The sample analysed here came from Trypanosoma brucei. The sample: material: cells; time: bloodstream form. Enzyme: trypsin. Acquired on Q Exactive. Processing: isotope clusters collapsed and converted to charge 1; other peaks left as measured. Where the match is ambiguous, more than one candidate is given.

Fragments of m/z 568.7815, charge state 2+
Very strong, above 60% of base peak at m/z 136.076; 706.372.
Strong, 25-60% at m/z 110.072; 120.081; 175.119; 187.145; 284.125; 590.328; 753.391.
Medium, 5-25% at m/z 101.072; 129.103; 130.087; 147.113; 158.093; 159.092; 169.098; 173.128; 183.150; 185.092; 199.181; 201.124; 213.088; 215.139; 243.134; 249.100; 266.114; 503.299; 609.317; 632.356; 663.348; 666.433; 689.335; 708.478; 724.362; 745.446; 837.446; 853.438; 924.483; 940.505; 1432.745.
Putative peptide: DPAFPGFVMR
Probability correct: 99%
PTMs: none | Molecular formula: C53H77N13O13S | Monoisotopic mass: 1135.5485 Da | Explained intensity: 42% | Cleavages seen: 5 of 9 | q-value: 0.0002 | From protein: Cilia- and flagella-associated protein 206 (Tb07.2F2.600, Q57VI3) | Location: 452-461 | Organism: Trypanosoma brucei | Precursor neutral mass: 1135.548 Da | Order not fixed by the main ion series: D1-P2, G6-M9
Assigned peaks: imm. F (120.081), y1-NH3 (158.093), internal PA (169.098), y1 (175.119), a2 (185.092), b2 (213.088), b3-H2O (266.114), b3 (284.125), y5 (609.317), y6 (706.372), y7 (853.438), y8 (924.483)